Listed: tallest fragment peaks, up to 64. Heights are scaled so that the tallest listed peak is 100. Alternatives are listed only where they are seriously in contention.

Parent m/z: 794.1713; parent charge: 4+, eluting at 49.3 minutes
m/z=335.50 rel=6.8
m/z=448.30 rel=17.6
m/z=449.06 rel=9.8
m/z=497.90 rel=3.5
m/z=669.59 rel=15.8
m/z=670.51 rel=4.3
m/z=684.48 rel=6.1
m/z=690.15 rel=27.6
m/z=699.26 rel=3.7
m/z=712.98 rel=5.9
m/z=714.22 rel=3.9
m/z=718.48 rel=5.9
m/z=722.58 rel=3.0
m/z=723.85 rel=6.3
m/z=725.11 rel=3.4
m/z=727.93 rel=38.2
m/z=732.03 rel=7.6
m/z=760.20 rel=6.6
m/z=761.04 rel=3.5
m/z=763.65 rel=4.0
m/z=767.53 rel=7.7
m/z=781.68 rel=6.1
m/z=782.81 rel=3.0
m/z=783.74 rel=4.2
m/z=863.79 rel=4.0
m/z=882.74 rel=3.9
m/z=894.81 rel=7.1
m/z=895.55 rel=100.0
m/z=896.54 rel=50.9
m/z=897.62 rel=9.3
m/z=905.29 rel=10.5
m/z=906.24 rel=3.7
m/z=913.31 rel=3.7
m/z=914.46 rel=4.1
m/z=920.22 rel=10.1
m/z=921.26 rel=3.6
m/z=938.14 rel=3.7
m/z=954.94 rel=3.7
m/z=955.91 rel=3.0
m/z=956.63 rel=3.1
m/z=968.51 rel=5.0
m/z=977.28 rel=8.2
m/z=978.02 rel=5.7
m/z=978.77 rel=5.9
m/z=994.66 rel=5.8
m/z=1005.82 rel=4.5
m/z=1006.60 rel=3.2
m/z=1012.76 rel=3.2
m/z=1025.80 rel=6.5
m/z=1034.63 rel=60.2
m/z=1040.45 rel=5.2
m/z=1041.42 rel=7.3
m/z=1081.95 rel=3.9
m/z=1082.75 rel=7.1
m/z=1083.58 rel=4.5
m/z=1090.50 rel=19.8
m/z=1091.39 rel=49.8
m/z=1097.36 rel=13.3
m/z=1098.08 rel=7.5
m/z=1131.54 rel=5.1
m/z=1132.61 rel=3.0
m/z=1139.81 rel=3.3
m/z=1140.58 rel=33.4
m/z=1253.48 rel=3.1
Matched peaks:
m/z 669.59: y5+
m/z 895.55: y7+ +PE
m/z 448.30: y7++
m/z 725.11: y12++
m/z 920.22: b14++
m/z 977.28: b15++ +N
m/z 690.15: b16+++ +N
m/z 1140.58: b18++ +LV
m/z 1090.50: b17++ or y9-NH3+
m/z 670.51: y5+ 13C
m/z 896.54: y7+ 13C
Peptide matches:
1. NQLFLFKDEKYWLINNLVPEPHYPR (prob. 0.99)
Theoretical neutral mass: 3172.6498 Da | Error: +2.0 ppm | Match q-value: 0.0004 | From protein: Macrophage metalloelastase (Mmp12, P34960)

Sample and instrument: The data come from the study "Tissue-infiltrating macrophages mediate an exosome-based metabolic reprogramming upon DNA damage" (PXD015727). The sample originates from Mus musculus. Conditions of this sample: run type: fraction series; material: bone marrow-derived macrophage conditioned medium; medium: serum-free medium; time: 24 hours culture; extract: SDS-PAGE gel slices, in-gel trypsin digest. The digestion used trypsin. The mass spectrometer used for acquisition was LTQ Orbitrap. Fragment tolerance: 0.5 m/z.